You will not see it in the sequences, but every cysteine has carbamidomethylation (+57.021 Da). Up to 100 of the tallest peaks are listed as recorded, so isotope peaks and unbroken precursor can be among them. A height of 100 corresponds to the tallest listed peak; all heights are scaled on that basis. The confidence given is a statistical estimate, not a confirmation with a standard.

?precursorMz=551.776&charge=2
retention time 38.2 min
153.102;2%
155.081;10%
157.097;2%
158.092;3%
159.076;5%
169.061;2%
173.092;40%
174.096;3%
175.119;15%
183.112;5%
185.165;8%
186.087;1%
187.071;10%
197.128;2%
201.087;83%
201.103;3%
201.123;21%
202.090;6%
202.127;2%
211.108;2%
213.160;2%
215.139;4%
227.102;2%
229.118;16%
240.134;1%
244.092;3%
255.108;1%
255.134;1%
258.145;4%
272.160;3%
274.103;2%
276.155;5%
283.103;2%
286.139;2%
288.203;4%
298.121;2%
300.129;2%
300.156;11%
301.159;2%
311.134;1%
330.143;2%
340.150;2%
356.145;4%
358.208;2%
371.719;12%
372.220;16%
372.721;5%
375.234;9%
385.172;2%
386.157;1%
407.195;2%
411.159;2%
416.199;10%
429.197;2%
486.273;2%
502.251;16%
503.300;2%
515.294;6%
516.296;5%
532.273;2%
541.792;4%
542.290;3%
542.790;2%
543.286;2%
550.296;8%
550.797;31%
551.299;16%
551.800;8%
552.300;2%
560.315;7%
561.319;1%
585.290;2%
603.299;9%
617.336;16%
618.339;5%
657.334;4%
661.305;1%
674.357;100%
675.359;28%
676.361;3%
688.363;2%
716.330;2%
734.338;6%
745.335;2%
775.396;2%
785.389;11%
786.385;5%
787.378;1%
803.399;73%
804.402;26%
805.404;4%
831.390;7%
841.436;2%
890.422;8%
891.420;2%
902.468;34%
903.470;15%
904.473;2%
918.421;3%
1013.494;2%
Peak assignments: 175.119 y1; 288.203 y2; 375.234 y3; 560.315 y5; 617.336 y6; 674.357 y7; 803.399 y8; 902.468 y9; 201.087 b2; 300.156 b3; 429.197 b4; 158.092 y1-NH3; 358.208 y3-NH3; 543.286 y5-NH3; 657.334 y7-NH3; 785.389 y8-H2O; 1013.494 y10-H2O; 173.092 a2; 272.160 a3; 183.112 int(SL-H2O); 186.087 int(GQ); 201.123 int(SL); 211.108 int(EV-H2O); 229.118 int(EV); 244.092 int(EGG); 286.139 int(VEG); 300.129 int(GGGQ); 330.143 int(GGQS); 174.096 a2 13C; 202.090 b2 13C; 202.127 int(SL) 13C; 301.159 b3 13C; 561.319 y5 13C; 618.339 y6 13C; 675.359 y7 13C; 676.361 y7 13C2; 786.385 y8-H2O 13C; 804.402 y8 13C; 805.404 y8 13C2; 903.470 y9 13C; 904.473 y9 13C2
Interpretation: AEVEGGGQSLR
Assignment confidence: secure, 99%
Theoretical neutral mass: 1101.5415 Da
Matched intensity: 67%
Protein: Cytochrome c-type biogenesis protein CycH (cycH, Q5LQY3)
Residues: 81-91
Neutral mass: 1101.537 Da
Stretches of unproven order: A1-E2, G7-Q8
Probable co-eluting peptide: GESPMTPEEK, charge 2, m/z 552.75; its peaks: 187.071 b2; 274.103 b3; 276.155 y2; 502.251 y4; 603.299 y5; 734.338 y6; 831.390 y7; 918.421 y8

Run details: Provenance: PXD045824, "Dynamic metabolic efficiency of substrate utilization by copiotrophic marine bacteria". Organisms in this study: Alteromonas macleodii and Ruegeria pomeroyi DSS-3. Sample conditions: strain: DSS-3; material: cells; medium: acetate. The proteins underwent trypsin digestion. Measured on Orbitrap Fusion.